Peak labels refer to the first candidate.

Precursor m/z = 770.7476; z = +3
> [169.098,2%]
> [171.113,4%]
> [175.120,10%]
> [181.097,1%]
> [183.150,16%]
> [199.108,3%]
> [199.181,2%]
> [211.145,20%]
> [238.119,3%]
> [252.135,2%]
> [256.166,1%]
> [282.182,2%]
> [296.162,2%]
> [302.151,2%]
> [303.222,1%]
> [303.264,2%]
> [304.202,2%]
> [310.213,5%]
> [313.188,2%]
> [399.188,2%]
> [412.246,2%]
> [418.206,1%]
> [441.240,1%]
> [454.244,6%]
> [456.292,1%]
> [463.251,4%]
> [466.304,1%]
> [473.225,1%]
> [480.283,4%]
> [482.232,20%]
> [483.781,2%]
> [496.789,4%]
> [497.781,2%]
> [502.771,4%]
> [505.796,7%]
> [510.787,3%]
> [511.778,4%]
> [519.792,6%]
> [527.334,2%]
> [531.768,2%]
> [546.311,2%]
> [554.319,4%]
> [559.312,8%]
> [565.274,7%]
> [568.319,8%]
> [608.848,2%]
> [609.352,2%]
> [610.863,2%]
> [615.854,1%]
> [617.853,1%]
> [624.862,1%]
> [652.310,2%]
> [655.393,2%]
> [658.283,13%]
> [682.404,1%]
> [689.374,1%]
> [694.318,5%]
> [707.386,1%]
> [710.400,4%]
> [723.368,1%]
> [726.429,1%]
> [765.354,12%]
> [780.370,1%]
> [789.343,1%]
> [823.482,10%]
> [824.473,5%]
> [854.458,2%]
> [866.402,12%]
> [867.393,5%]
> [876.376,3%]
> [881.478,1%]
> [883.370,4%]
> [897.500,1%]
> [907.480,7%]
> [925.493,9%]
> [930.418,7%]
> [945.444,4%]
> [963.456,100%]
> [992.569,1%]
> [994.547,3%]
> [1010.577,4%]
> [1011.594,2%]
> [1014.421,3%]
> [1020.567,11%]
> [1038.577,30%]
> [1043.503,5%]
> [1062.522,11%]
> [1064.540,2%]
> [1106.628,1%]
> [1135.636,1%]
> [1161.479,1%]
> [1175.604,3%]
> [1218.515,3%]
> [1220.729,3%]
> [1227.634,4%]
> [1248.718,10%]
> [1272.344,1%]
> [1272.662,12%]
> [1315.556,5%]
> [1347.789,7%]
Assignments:
175.120: y1
418.206: y3
565.274: y4
694.318: y5
765.354: y6
866.402: y7
963.456: y8
482.232: y8^2+
1062.522: y9
531.768: y9^2+
1175.604: y10
1272.662: y11
710.400: b5
925.493: b8
463.251: b8^2+
1038.577: b9
519.792: b9^2+
1135.636: b10
568.319: b10^2+
1248.718: b11
624.862: b11^2+
1347.789: b12
945.444: y8-18
473.225: y8-18^2+
907.480: b8-18
454.244: b8-18^2+
1020.567: b9-18
510.787: b9-18^2+
559.312: b10-18^2+
615.854: b11-18^2+
304.202: a2
682.404: a5
897.500: a8
1010.577: a9
171.113: internal-PT-28
181.097: internal-PT-18
183.150: internal-IP-28
199.108: internal-PT
211.145: internal-IP
310.213: internal-PIV
399.188: internal-PTAE
Proposed sequence: K[+56.0262]FGK[+56.0262]HGGTIPIVPTAEFQDR
Certainty: fairly high, 85%
Mods: propionylation on K1 and propionylation on K4 | Molecular formula: C106H164N28O30 | Monoisotopic mass: 2309.2168 Da | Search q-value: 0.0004 | Species: Homo sapiens | Precursor neutral mass: 2309.221 Da

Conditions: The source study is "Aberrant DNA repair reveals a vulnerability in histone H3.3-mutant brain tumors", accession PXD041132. Origin (species): Homo sapiens. The sample: strain: U2OS; material: cells (histone gel bands from total extract). The digest was prepared with trypsin. Instrument used: Q Exactive HF. Fragmentation used: HCD.